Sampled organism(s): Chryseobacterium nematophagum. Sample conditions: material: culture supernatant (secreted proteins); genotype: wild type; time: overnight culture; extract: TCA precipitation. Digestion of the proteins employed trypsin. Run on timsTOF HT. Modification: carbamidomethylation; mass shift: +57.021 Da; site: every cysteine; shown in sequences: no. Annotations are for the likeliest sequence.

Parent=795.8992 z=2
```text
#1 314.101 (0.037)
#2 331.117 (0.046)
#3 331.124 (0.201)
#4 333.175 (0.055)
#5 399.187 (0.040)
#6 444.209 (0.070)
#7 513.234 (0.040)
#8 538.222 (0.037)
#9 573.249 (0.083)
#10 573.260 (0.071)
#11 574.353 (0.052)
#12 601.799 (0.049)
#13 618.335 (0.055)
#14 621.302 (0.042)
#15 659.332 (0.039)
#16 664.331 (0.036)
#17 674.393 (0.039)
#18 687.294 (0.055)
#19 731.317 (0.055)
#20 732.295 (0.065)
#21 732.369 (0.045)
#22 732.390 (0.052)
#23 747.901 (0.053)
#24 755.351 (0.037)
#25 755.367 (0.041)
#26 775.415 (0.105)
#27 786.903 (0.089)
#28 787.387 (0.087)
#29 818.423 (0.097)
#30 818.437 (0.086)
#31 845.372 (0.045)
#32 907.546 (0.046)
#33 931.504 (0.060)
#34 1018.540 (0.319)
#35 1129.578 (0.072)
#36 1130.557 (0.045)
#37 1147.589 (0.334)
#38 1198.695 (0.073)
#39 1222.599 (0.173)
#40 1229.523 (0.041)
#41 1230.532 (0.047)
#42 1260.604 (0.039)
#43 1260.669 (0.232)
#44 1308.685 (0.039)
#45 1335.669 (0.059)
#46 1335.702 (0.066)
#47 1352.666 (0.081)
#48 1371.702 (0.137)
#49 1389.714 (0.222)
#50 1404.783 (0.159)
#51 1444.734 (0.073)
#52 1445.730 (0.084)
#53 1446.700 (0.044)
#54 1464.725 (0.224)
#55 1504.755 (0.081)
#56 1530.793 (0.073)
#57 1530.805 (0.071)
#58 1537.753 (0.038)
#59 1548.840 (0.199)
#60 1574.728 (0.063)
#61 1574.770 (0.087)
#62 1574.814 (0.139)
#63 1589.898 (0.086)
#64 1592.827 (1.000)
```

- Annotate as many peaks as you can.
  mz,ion
333.175,y3 +GEK
574.353,y5 +LK
818.423,y7 +DE
931.504,y8 +L
1018.540,y9 +S
1147.589,y10 +Q[Deamidated]
1260.669,y11 +I
1389.714,y12 +E
331.124,b3 +SNE
444.209,b4 +I
573.249,b5 +Q[Deamidated]
1129.578,y10-H2O
1130.557,y10-NH3
1371.702,y12-H2O
314.101,b3-NH3
755.351,b7-H2O
621.302,b11-NH3(2+)
786.903,precursor-H2O(2+)
787.387,precursor-NH3(2+)

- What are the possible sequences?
  SNEIQ[Deamidated]SLDELKGEK
How sure: 99%
Alternatives: none

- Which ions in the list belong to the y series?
  y3, y5, y7, y8, y9, y10, y11 and y12.

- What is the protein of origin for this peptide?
  Thioredoxin family protein (D1631_16200, A0A3M7TK22), residues 25 to 38; number of other genes with the same peptide: 1.

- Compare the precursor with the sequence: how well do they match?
  The theoretical m/z is 795.8965, which gives an error of +3.4 ppm.